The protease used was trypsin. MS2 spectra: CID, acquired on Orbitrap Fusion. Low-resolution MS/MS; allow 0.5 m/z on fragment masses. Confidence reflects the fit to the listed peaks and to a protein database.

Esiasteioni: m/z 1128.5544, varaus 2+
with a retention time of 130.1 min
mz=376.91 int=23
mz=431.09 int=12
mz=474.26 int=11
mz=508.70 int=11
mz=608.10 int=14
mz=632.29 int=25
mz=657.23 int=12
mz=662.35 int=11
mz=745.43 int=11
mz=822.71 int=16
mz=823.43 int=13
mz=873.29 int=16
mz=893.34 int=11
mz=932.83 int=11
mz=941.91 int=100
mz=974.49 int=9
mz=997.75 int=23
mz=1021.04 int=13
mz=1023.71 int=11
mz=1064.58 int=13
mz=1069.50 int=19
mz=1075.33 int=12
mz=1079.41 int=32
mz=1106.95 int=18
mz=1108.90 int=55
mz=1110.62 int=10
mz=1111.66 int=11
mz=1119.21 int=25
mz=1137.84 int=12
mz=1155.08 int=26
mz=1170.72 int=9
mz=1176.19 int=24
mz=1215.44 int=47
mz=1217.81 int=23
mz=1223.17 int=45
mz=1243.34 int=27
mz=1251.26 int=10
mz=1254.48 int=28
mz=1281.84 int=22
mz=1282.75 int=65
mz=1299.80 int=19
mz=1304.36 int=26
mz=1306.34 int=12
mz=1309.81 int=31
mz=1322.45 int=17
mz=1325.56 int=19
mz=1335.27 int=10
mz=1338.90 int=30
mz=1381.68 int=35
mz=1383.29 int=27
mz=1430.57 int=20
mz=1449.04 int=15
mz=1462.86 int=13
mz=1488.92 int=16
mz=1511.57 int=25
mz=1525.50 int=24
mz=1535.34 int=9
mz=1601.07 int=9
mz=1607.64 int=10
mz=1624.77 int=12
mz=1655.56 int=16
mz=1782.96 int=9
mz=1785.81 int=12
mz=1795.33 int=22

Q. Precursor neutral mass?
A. Neutral mass: 2255.094 Da; formula: (m/z − 1.00728) × 2.

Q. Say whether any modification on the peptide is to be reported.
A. Yes, this peptide has carbamidomethylation on C11 and a TMT 6/10/11-plex tag on K18.

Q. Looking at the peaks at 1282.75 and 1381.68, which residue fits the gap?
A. Between the peaks lies a gap of 98.93, matching valine (V), for which the residue mass is 99.07.

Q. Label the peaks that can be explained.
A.
632.29  y3 +QQK(tmt)
745.43  y4 +L
1282.75  y8
1381.68  y9 +V
1785.81  y13
893.34  y13 2+
941.91  y14 2+ +P
1021.04  y16 2+ +AS
657.23  b7
974.49  b10 +FAV
1511.57  b14
1624.77  b15 +L
1607.64  b15-NH3

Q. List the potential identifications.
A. TNASPGEFAVC(cam)FTELQQK(tmt)
Est. probability: 90%
Not ruled out: none